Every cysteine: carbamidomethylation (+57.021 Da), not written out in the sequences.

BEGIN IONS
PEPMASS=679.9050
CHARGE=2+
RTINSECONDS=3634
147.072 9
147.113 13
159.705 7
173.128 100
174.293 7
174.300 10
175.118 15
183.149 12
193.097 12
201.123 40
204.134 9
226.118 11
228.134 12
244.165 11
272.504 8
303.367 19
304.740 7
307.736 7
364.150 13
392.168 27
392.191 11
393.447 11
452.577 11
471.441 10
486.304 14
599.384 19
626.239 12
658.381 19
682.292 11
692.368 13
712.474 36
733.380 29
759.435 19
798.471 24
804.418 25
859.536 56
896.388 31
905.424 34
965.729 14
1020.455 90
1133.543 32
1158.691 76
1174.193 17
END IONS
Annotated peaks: 173.128 = a_2+, 1158.691 = y_10+, 859.536 = y_7+, 201.123 = b_2+, 712.474 = y_6+, 599.384 = y_5+, 486.304 = y_4+, 147.113 = y_1+, 244.165 = y_2+
Candidate: SIADIFLINKPK
How sure: firm
Modified residues: none
Calculated monoisotopic mass: 1357.7969 Da
Precursor error: -1.1 ppm
Explained intensity: 38%
Bonds covered: 7 of 11
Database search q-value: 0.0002
Neutral mass: 1357.795 Da
Residues whose order the peaks leave open: S1-I2, A3-I5, N9-K10

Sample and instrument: The sample was sourced from Schistosoma mansoni. Conditions of this sample: material: esophageal fragment of adult worm; time: adult, 45 days after mouse infection. Proteolysis was carried out with trypsin. MS instrument: Q Exactive HF.